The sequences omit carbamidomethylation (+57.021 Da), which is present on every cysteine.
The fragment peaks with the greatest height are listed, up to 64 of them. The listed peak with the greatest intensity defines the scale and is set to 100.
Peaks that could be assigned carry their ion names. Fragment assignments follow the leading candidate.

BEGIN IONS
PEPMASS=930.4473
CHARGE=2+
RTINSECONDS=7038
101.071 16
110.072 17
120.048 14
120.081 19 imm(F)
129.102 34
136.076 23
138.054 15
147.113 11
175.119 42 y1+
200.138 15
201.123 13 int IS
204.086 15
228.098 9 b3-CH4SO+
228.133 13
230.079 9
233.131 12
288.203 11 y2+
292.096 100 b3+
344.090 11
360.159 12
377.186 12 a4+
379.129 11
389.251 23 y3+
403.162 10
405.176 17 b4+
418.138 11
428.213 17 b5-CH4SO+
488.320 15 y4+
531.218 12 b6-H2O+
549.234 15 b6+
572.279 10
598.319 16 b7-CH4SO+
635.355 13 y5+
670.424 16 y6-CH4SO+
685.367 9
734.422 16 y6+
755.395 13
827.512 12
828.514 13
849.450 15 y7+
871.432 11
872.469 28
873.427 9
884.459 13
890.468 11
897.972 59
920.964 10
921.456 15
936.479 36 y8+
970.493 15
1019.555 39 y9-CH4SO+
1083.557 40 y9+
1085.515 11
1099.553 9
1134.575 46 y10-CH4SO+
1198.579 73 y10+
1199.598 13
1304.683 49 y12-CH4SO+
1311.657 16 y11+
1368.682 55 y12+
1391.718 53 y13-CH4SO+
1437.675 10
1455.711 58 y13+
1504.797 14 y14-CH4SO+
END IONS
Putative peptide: SGM[Oxidation]ISGLDFSDVM[Oxidation]VTIR, 99%
Chemical formula: C78H130N20O28S2
Calculated mass: 1858.8805 Da
Share of listed intensity explained: 62%
Bonds covered: 14 of 16
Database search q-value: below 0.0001
From protein: Electrogenic aspartate/glutamate antiporter SLC25A12, mitochondrial (Slc25a12, Q8BH59)
Residues: 174-190
Organism: Mus musculus
Observed mass: 1858.880 Da

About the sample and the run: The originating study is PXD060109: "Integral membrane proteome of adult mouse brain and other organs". Origin (species): Mus musculus. Sample details: genotype: wild type; material: forebrain; extract: integral membrane fraction (carbonate-extracted); time: adult. The peptides come from proteins digested with trypsin.